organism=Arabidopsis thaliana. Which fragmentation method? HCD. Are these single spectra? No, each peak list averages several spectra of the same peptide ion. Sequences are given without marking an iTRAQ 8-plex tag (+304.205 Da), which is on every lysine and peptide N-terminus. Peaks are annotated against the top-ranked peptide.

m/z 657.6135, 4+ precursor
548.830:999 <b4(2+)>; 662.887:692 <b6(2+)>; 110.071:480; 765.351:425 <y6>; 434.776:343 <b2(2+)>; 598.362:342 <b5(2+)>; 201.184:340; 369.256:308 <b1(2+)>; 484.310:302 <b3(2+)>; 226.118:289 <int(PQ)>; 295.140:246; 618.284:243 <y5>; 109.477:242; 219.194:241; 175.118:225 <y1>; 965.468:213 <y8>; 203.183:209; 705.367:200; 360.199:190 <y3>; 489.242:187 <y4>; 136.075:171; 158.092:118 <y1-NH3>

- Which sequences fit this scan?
  KMVEVEIPQSLFEEQGR
Estimated confidence: 0.99

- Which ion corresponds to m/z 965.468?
  Assignment for m/z 965.468: y8, i.e. the last 8 residues (SLFEEQGR), charge 1+.